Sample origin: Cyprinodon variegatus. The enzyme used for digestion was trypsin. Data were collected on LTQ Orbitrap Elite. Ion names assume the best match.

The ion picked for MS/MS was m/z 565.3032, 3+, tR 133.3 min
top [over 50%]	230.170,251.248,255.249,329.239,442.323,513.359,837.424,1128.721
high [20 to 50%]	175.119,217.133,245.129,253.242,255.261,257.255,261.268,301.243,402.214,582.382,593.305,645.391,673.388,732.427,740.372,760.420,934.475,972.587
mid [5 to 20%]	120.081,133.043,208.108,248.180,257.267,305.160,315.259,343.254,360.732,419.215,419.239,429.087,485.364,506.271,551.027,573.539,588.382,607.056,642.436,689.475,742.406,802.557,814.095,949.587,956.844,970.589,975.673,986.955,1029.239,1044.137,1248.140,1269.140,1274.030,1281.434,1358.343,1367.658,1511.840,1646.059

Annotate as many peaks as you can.
175.12 y(1) +R, 419.24 y(3) +PF, 506.27 y(4) +S, 593.31 y(5) +S, 740.37 y(6) +F, 837.42 y(7) +P, 419.22 y(7) 2+, 934.48 y(8) +P, 329.24 b(1) +[TMT6plex]-V, 442.32 b(2) +I, 513.36 b(3) +A, 673.39 b(4) +C[Carbamidomethyl], 760.42 b(5) +S, 305.16 y(2)-NH3, 402.21 y(3)-NH3, 245.13 y(4)-NH3 2+, 742.41 b(5)-H2O, 301.24 a(1), 485.36 a(3), 645.39 a(4), 732.43 a(5), 120.08 immonium F, 133.04 immonium C(cam), 230.17 intact tag

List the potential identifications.
[TMT6plex]-VIAC[Carbamidomethyl]SPPFSSPFR
Chance of being right: 0.99

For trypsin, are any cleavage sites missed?
No.